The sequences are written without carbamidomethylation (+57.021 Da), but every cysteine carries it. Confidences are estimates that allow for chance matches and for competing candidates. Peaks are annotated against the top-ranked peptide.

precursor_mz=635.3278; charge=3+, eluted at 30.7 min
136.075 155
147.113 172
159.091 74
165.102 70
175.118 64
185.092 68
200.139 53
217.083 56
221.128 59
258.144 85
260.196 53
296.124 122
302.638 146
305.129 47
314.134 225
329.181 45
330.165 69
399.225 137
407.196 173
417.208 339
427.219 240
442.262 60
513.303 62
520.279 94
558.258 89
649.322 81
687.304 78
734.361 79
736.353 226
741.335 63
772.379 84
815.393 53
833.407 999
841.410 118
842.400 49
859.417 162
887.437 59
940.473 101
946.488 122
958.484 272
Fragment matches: y1 = 147.113, y3 = 407.196, y4 = 520.279, y5 = 649.322, y6 = 736.353, y7 = 833.407, y7^2+ = 417.208, y8 = 946.488, b2 = 200.139, b3 = 329.181, b4 = 442.262, b5 = 513.303, b8 = 772.379, b9 = 859.417, b10 = 958.484, y2-18 = 258.144, y7-18 = 815.393, b9-18 = 841.410, b10-18 = 940.473, int. PS = 185.092, int. SE = 217.083, int. PSE-18 = 296.124, int. PSE = 314.134, int. SEI = 330.165, int. LPSE = 427.219, int. PSEIM = 558.258, int. PSEIME = 687.304
Top candidate: AKELAGSDSVLPSEIMEK (0.99)
Modifications: none
Molecular formula: C81H138N20O30S
Monoisotopic mass: 1902.9608 Da
Mass error: +0.4 ppm
Intensity explained: 80%
Bonds covered: 13 of 17
Source protein: serine--tRNA ligase (EmuJ_001197300, A0A068XUU2)
Organism: Echinococcus multilocularis

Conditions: The sample is from Echinococcus multilocularis. Sample conditions: material: metacestode vesicle tissue; method: nanoLC C18, Q Exactive, data-dependent label-free. Proteolysis: trypsin. The technique used to fragment the peptides was HCD.